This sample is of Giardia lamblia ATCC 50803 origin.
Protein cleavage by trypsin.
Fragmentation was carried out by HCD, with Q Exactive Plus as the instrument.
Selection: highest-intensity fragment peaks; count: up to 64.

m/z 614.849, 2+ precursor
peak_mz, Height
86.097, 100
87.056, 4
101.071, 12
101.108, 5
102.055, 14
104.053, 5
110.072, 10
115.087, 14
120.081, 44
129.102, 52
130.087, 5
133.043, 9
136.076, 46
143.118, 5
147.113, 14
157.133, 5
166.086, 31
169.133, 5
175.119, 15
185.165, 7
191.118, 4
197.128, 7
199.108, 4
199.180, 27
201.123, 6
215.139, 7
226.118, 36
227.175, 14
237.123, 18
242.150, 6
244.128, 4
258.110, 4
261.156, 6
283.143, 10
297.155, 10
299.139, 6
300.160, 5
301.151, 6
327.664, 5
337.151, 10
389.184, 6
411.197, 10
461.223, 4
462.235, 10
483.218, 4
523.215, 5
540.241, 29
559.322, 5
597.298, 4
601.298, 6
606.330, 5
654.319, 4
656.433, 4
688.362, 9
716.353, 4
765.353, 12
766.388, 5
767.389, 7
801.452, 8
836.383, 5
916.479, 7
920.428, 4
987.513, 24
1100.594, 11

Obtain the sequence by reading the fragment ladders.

The precursor at m/z 614.849 with charge 2+ has a neutral mass of 1227.683 Da.

y series, read from the C-terminus, starting from water plus a proton (19.018):
y1 175.119: +156.101 = R
y? 559.322: +384.203 = a gap, left open
y? 688.362: +129.040 = E
y? 801.452: +113.090 = L/I
y? 916.479: +115.027 = D
y? 987.513: +71.034 = A
y? 1100.594: +113.081 = L/I
From the last y ion to the intact peptide (MH+): 128.10 = K

These steps get as far as KLADLE[384.203]R, leaving the gaps open. L = Leu or Ile.

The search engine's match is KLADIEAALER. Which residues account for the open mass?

384.203: AALE, 384.201 by calculation
Whole peptide: calculated 1227.682 Da, measured 1227.683.

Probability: 99%
Fragment assignments: 175.119 is y1 | 559.322 is y5 | 688.362 is y6 | 801.452 is y7 | 916.479 is y8 | 987.513 is y9 | 1100.594 is y10 | 101.108 is a1 | 606.330 is parent-NH3^2+ | 86.097 is L/I immonium | 102.055 is E immonium